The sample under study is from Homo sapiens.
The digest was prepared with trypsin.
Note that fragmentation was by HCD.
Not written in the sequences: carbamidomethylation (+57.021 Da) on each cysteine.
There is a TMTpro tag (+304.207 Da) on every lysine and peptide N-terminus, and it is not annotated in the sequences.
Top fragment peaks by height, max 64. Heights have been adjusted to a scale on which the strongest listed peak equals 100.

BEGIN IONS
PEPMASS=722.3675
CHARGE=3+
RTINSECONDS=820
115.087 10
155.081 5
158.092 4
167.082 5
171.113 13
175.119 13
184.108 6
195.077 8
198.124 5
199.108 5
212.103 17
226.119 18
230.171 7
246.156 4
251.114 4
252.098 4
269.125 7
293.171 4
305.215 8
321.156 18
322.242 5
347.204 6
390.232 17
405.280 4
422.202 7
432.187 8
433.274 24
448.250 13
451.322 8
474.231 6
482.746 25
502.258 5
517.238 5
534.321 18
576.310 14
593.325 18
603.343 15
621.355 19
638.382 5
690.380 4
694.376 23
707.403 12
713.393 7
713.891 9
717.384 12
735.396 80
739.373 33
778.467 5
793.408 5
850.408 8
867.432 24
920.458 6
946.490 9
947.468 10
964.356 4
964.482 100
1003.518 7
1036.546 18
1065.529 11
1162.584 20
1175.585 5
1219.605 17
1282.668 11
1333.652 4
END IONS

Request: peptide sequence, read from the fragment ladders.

With m/z 722.3675 and charge 3+, the precursor has a neutral mass of 2164.081 Da.

y series (read from the C-terminus; start 19.018, water plus a proton):
y1 175.119: +156.101 = R
y2 246.156: +71.037 = A
y3 347.204: +101.048 = T
y4 448.250: +101.046 = T
y5 576.310: +128.060 = Q
y6 739.373: +163.063 = Y
y7 867.432: +128.059 = Q
y8 964.482: +97.050 = P
y9 1065.529: +101.047 = T
y10 1162.584: +97.055 = P
y11 1219.605: +57.021 = G
y12 1333.652: +114.047 = N
Beyond the last y ion, up to the whole peptide (MH+): 831.44 = a gap (residues unknown)

Start at 1.007 (a proton) and follow the b series from the N-terminus:
b1 433.274: +432.267 = Q with the terminal +304.21
b2 534.321: +101.047 = T
b3 621.355: +87.034 = S
b4 735.396: +114.041 = N
b6 946.490: +211.094 = a gap, perhaps N + P
b7 1003.518: +57.028 = G

Across the two ladders, b 735.396 to the complement of y 1333.652: 97.05 = P

Match: QTSNPNGPTPQYQTTAR, calculated mass 2164.083 Da.

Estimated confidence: 99%
Fragment matches: 964.482 y8, 735.396 b4, 739.373 y6, 482.746 y8(2+), 433.274 b1, 867.432 y7, 1162.584 y10, 621.355 b3, 534.321 b2, 226.119 int(PQ), 212.103 int(NP), 1219.605 y11, 603.343 b3-H2O, 576.310 y5, 175.119 y1, 171.113 int(PT-CO), 448.250 y4, 717.384 b4-H2O, 707.403 a4, 1065.529 y9, 946.490 b6, 305.215 cleaved tag, 850.408 y7-NH3, 1003.518 b7, 269.125 int(PNG), 184.108 int(NP-CO), 474.231 y8-NH3(2+), 347.204 y3, 517.238 int(PQYQ), 155.081 int(GP), 199.108 int(PT), 198.124 int(PQ-CO), 158.092 y1-NH3, 405.280 a1, 1333.652 y12, 246.156 y2